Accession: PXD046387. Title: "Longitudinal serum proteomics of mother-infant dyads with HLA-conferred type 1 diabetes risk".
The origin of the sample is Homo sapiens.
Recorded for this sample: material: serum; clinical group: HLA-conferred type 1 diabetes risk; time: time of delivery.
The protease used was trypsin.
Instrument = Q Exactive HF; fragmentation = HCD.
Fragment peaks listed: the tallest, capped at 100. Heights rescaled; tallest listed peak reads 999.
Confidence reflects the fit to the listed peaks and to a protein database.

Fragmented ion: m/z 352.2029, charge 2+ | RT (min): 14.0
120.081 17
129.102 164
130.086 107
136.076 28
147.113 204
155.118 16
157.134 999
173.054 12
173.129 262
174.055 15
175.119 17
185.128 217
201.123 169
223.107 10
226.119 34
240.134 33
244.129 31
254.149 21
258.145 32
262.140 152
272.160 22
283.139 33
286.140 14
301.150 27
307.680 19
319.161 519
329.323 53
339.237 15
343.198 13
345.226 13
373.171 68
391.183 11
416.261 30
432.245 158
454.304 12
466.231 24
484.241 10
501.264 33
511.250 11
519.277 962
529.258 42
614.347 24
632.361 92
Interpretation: ALSLGDK
Confidence: 0.99
Mods: none
Mass error: +0.1 ppm
Precursor neutral mass: 702.391 Da
Cleavage: one end was not made by the enzyme
Order taken from the database: none
Interpreted peaks:
129.102  y1-H2O
130.086  y1-NH3
147.113  y1
157.134  a2
173.054  internal GD
173.129  internal LS-CO
185.128  b2
201.123  internal LS
240.134  internal SLG-H2O
244.129  y2-H2O
254.149  b3-H2O
258.145  internal SLG
262.140  y2
272.160  b3
286.140  internal LGD
301.150  y3-H2O
307.680  y6-H2O(2+)
319.161  y3
343.198  parent-H2O(2+)
373.171  internal SLGD
432.245  y4
501.264  y5-H2O
519.277  y5
614.347  y6-H2O
632.361  y6